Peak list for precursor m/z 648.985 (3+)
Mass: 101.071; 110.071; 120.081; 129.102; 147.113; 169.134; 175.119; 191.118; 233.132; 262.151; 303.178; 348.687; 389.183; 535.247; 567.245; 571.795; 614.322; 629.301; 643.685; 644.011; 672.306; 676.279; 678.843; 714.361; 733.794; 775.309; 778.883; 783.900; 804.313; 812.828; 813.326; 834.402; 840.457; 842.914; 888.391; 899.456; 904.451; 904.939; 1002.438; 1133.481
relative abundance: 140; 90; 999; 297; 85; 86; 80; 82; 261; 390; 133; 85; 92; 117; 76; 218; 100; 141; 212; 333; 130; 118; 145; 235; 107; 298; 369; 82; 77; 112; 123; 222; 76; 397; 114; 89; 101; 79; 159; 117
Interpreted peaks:
mz,ion
175.12,y(1) +R
348.69,y(6) 2+
571.80,y(10) 2+
678.84,y(12) 2+ +VD
714.36,y(13) 2+ +A
778.88,y(14) 2+ +E
842.91,y(15) 2+ +Q
899.46,y(16) 2+ +L
389.18,b(3) +M(ox)LQ
834.40,y(15)-NH3 2+
233.13,a(2)
101.07,Imm-Q
110.07,Imm-H
120.08,Imm-F
Candidate: M(ox)LQEAVDALFDNGRHGR - 99%
Calculated monoisotopic mass: 1943.9272 Da
Intensity explained: 48%
Bond coverage: 8 of 16
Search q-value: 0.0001
From protein: DNA-directed RNA polymerase subunit beta' (rpoC, B2UQY1)
Position in protein: 302-318
Precursor neutral mass: 1943.933 Da
Order not fixed by the main ion series: V6-D7, A8-D11, N12-G16

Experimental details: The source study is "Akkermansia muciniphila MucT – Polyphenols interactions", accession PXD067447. Origin (species): Akkermansia muciniphila ATCC BAA-835. Conditions of this sample: strain: MucT (ATCC BAA-835); material: cells; medium: basal medium; treatment: vehicle control; time: 21 h. Proteolysis was carried out with trypsin. MS/MS on Orbitrap Exploris 480, fragmentation by HCD.